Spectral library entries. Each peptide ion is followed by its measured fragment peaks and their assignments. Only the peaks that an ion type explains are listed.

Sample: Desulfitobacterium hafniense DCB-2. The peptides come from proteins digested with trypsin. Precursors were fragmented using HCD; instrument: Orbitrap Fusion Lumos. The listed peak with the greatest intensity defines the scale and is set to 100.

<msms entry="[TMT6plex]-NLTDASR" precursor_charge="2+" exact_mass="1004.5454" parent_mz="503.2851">
<masses>112.088 158.094 159.078 175.120 230.172 245.127 262.153 288.121 315.180 316.164 316.221 333.191 344.216 429.306 431.193 448.219 457.301 494.279 494.770 540.337 549.268 558.350 655.366 662.352 673.377 716.419 744.415 803.454 831.447</masses>
<heights>6 26 5 64 52 20 5 4 8 4 7 81 27 10 4 4 20 12 4 4 7 15 4 9 100 4 18 7 7</heights>
<assignment>"R-NH3 immonium" "y1-NH3" "internal-AS" "y1" "whole tag" "y2-NH3" "y2" "internal-TDA" "y3-H2O" "y3-NH3" "a1" "y3" "b1" "a2" "y4-NH3" "y4" "b2" "parent-H2O++" "parent-NH3++" "b3-H2O" "y5" "b3" "b4-H2O" "y6" "b4" "a5" "b5" "a6" "b6"</assignment>
</msms>
Estimated confidence: firm, 99%

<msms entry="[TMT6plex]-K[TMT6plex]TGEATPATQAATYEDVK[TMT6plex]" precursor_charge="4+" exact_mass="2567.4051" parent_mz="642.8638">
<masses>101.072 136.077 169.098 212.105 226.120 230.115 230.172 237.125 244.131 252.136 265.120 270.147 293.116 301.153 376.279 398.206 408.144 437.778 473.297 475.349 514.816 523.821 572.351 587.433 590.376 607.866 649.385 658.391 701.409 713.415 719.420 722.420 757.939 793.458 834.976 882.483 945.586 983.533 1018.635 1046.633 1054.571</masses>
<heights>9 35 8 4 5 9 16 16 3 21 10 5 4 4 52 5 5 14 18 44 22 100 4 4 45 69 32 32 9 14 45 29 20 5 5 24 8 14 4 23 7</heights>
<assignment>"Q immonium" "Y immonium" "internal-PA" "internal-TQ-H2O" "internal-AAT-H2O" "internal-TQ" "whole tag" "internal-TY-CO" "internal-AAT" "internal-ATP-H2O" "internal-TY" "internal-ATP" "internal-YE" "internal-ATQ" "y1" "internal-PATQ" "internal-YED" "b4++" "b5++" "y2" "b6-H2O++" "b6++" "b7++" "b1" "y3" "b8++" "b9-H2O++" "b9++" "y4-H2O" "b10-H2O++" "y4" "b10++" "b11++" "b12++" "b13-H2O++" "y5" "b5" "y6" "a6" "b6" "y7"</assignment>
</msms>
Estimated confidence: firm, 99%

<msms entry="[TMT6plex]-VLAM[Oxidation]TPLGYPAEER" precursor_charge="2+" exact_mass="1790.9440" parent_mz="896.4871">
<masses>136.077 158.094 169.099 175.120 230.172 268.168 298.142 301.246 304.164 329.242 414.332 427.186 431.233 442.327 485.369 513.365 584.272 596.402 601.299 660.401 697.451 747.337 761.449 764.363 821.385 864.487 907.589 934.471 964.610 1014.498 1028.609 1031.524 1115.546 1127.675 1132.572 1215.609 1286.646 1399.731</masses>
<heights>6 6 6 28 79 9 11 59 32 63 13 10 4 43 6 40 25 22 22 7 24 5 8 6 13 70 6 6 16 7 4 100 4 9 19 29 37 47</heights>
<assignment>"Y immonium" "y1-NH3" "internal-PA" "y1" "whole tag" "internal-PLG" "internal-PAE" "a1" "y2" "b1" "a2" "internal-PAEE" "internal-PLGY" "b2" "a3" "b3" "y5-NH3" "b4-CH4SO" "y5" "b4" "b5-CH4SO" "y6-NH3" "b5" "y6" "y7" "parent-CH4SO++" "b7-CH4SO" "y8" "b8-CH4SO" "y9-NH3" "b8" "y9" "y10-NH3" "b9-CH4SO" "y10" "y11-CH4SO" "y12-CH4SO" "y13-CH4SO"</assignment>
</msms>
Estimated confidence: firm, 99%

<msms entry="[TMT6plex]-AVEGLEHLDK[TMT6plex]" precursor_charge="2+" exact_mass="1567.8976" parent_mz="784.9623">
<masses>110.072 230.172 273.214 301.210 376.279 400.279 491.308 529.321 586.344 604.391 699.429 828.471 965.534</masses>
<heights>13 100 28 51 29 15 10 13 22 7 8 13 11</heights>
<assignment>"H immonium" "whole tag" "a1" "b1" "y1" "b2" "y2" "b3" "b4" "y3" "b5" "b6" "b7"</assignment>
</msms>
Estimated confidence: firm, 99%

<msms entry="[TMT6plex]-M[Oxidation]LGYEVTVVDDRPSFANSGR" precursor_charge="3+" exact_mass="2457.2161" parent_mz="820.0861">
<masses>112.088 136.077 158.094 173.130 175.121 183.115 201.125 230.172 232.143 272.138 293.116 319.176 350.138 377.210 416.193 418.211 426.296 483.318 487.749 496.262 504.257 547.317 553.776 646.383 651.327 738.360 775.427 798.754 799.088 810.418 817.403 818.391 835.413 839.426 874.496 974.489 975.545 984.983 985.484 991.516 1041.524 1089.518 1106.545 1204.545 1288.709 1303.614 1402.685 1503.731</masses>
<heights>7 23 18 8 26 7 10 44 6 7 7 8 7 10 7 7 12 23 10 71 11 7 84 26 11 16 60 44 90 10 10 10 100 16 23 16 18 14 20 10 11 15 9 19 11 17 7 8</heights>
<assignment>"R-NH3 immonium" "Y immonium" "y1-NH3" "internal-VT-CO" "y1" "internal-VT-H2O" "internal-VT" "whole tag" "y2" "internal-DR" "internal-YE" "y3" "internal-GYE" "b1" "y4-NH3" "y8++" "b2-CH4SO" "b3-CH4SO" "y9-NH3++" "y9++" "y5" "b3" "y10++" "b4-CH4SO" "y6" "y7" "b5-CH4SO" "parent-CH4SO+++" "parent-CH4SO+++ iso1" "y15++" "y8-H2O" "y8-NH3" "y8" "b5" "b6-CH4SO" "y9-NH3" "b7-CH4SO" "y18++" "y18++ iso1" "y9" "y19++" "y10-NH3" "y10" "y11-NH3" "b10-CH4SO" "y12-NH3" "y13-NH3" "y14-NH3"</assignment>
</msms>
Estimated confidence: firm, 99%

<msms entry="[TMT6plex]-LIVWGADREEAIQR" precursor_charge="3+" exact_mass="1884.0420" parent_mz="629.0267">
<masses>101.072 112.088 157.135 158.094 159.093 175.120 185.130 230.172 286.153 303.180 315.262 343.258 416.264 451.250 456.342 487.302 555.411 570.844 616.346 699.889 700.389 735.407 741.492 745.389 798.513 869.554 884.465 984.579 1127.549 1313.631</masses>
<heights>11 14 14 14 65 100 15 70 24 14 26 57 19 58 63 35 69 15 26 31 47 26 17 33 28 14 24 20 43 19</heights>
<assignment>"Q immonium" "R-NH3 immonium" "internal-AI-CO" "y1-NH3" "W immonium" "y1" "internal-AI" "whole tag" "y2-NH3" "y2" "a1" "b1" "y3" "y7++" "b2" "y4" "b3" "b8++" "y5" "b10++" "b10++ iso1" "b11++" "b4" "y6" "b5" "b6" "y7-NH3" "b7" "y10-NH3" "y11-NH3"</assignment>
</msms>
Estimated confidence: firm, 99%